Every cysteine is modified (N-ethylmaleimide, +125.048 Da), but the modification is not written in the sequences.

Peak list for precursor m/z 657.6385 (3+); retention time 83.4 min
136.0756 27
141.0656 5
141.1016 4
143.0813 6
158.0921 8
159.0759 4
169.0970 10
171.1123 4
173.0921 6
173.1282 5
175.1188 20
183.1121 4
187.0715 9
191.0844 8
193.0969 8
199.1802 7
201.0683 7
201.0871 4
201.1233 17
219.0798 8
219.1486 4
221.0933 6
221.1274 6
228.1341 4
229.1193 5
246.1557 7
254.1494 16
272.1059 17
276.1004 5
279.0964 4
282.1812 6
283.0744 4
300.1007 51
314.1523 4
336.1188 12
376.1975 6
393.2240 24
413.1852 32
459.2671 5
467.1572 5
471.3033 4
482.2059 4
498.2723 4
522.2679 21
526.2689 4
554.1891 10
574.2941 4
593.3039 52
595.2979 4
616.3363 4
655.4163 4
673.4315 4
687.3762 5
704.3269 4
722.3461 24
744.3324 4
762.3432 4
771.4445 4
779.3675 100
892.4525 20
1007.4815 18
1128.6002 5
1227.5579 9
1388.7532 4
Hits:
#1 ACLISMGYDLGEAEFAR (firm)
Modified residues: only the fixed ones
Molecular formula: C86H131N21O28S2
Error: +1.2 ppm
Share of listed intensity explained: 80%
Protein: Actinin alpha 2 (Actn2, A0A8I6ARF4)
Precursor neutral mass: 1969.894 Da
Residues whose order the peaks leave open: A1-C2, S5-M6, G7-Y8
Peak annotations:
* 136.08 = imm. Y
* 158.09 = y1-NH3
* 159.08 = int. GE-CO
* 171.11 = int. LG
* 173.09 = int. EA-CO
* 173.13 = int. IS-CO
* 175.12 = y1
* 183.11 = int. IS-H2O
* 187.07 = int. GE
* 191.08 = int. SM-CO
* 193.10 = int. GY-CO
* 201.07 = int. SM-H2O
* 201.09 = int. EA
* 201.12 = int. IS
* 219.08 = int. SM
* 221.09 = int. GY
* 229.12 = int. DL
* 246.16 = y2
* 272.11 = a2
* 276.10 = int. SMG
* 279.10 = int. YD
* 300.10 = b2
* 336.12 = int. GYD
* 376.20 = y3-NH3
* 393.22 = y3
* 413.19 = b3
* 467.16 = int. MGYD
* 498.27 = a4
* 522.27 = y4
* 526.27 = b4
* 593.30 = y5
* 722.35 = y6
* 762.34 = y7-NH3
* 779.37 = y7
* 892.45 = y8
* 1007.48 = y9
* 1227.56 = y11

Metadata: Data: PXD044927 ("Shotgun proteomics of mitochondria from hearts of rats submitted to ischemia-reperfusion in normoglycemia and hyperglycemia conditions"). Biological source: Rattus norvegicus. Proteins were digested with trypsin. What were the spectra measured on? Q Exactive HF.